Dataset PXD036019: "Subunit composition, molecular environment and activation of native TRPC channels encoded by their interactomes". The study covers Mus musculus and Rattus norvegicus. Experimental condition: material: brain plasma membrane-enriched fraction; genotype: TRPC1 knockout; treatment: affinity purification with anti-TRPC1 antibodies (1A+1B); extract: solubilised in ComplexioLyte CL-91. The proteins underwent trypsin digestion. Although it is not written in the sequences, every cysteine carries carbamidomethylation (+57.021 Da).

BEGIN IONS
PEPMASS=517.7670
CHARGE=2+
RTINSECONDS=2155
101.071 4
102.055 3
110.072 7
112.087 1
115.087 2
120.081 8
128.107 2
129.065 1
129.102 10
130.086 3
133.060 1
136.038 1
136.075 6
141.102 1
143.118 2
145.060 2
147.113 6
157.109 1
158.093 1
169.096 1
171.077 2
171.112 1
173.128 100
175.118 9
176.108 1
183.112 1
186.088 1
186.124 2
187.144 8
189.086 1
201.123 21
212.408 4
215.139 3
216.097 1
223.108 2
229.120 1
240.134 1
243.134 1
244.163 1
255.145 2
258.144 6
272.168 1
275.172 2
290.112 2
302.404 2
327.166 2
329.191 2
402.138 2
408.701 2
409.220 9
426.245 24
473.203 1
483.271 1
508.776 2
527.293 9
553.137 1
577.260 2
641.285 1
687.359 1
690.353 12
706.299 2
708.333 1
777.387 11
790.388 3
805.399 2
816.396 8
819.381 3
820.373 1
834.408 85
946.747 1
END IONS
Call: SLGSYTPGPR
ID confidence: confident, 99%
Monoisotopic mass: 1033.5193 Da
Mass error: +0.2 ppm
Cleavages seen: 8 of 9
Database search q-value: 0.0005
Organism: Mus musculus
Observed mass: 1033.519 Da
Residues the ladder does not order: S1-L2
Peaks accounted for:
- y1, 175.118
- y2, 272.168
- y3, 329.191
- y4, 426.245
- y5, 527.293
- y6, 690.353
- y7, 777.387
- y8, 834.408
- b2, 201.123
- b3, 258.144
- y1-H2O, 157.109
- y1-NH3, 158.093
- y2-NH3, 255.145
- y4-NH3, 409.220
- y8-H2O, 816.396
- y8-H2O++, 408.701
- b2-H2O, 183.112
- b3-H2O, 240.134
- b4-H2O, 327.166
- a2, 173.128
- internal LG-CO, 143.118
- internal GS, 145.060
- internal LG, 171.112
- imm. R-NH3, 112.087
- imm. Y, 136.075